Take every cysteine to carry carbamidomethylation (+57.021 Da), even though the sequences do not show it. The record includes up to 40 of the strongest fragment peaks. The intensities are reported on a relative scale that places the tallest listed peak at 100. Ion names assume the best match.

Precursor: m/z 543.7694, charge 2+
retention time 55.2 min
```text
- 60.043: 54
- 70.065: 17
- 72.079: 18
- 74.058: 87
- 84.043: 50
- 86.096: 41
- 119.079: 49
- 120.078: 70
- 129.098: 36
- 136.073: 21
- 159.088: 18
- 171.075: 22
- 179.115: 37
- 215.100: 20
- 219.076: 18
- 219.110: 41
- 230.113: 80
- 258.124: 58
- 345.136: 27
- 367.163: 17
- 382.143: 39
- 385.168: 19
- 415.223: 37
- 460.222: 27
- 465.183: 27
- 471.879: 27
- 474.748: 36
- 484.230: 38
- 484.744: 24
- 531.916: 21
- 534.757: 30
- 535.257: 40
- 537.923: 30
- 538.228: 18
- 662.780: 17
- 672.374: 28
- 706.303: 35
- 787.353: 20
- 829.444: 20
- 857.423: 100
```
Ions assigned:
- immonium V, 72.079
- immonium Q-NH3, 84.043
- immonium F, 120.078
- b2, 230.113
- b3, 345.136
- int DAMF, 465.183
- y8-H2O(2+), 484.230
- precursor-H2O(2+), 534.757
- precursor-NH3(2+), 535.257
- y7, 857.423
Proposed sequence: TQDAMFFVK, probability 80% / something unlisted, probability 20%
Observed mass: 1085.524 Da

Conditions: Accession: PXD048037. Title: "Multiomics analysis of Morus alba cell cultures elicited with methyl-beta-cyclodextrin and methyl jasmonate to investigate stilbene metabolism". Species of origin: Morus alba. Sample details: material: suspension culture cells; extract: total protein, phenol extraction, tryptic digest; treatment: control (unelicited); time: 72 h. Digestion enzyme: trypsin. The measurements used 6550 iFunnel Q-TOF LC/MS as the mass spectrometer and CID for fragmentation.